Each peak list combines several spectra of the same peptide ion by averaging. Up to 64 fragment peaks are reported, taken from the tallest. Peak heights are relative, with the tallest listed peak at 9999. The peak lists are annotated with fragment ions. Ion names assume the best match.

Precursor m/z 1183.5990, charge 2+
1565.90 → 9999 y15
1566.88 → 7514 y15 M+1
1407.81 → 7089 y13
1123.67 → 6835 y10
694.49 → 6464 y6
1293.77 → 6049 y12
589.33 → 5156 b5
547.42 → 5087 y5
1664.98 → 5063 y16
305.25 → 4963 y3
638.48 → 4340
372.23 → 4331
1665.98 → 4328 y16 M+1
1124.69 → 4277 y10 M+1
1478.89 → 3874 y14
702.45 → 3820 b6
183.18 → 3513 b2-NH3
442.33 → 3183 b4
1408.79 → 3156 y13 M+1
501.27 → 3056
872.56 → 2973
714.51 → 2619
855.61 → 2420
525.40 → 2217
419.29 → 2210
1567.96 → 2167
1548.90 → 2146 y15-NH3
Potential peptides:
1. AQLEM(+15.99)IVSANGLSENVFEIASK | 99%
Elemental formula: C102H168N26O36S | Monoisotopic mass: 2365.1835 Da | Bond coverage: 11 of 21 | Stretches of unproven order: A1-E4, G11-L12, S13-V16, E18-I19, A20-K22

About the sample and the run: The sample originates from Zea mays. For these spectra the fragmentation method was HCD. Low-resolution MS/MS; allow 0.5 m/z on fragment masses.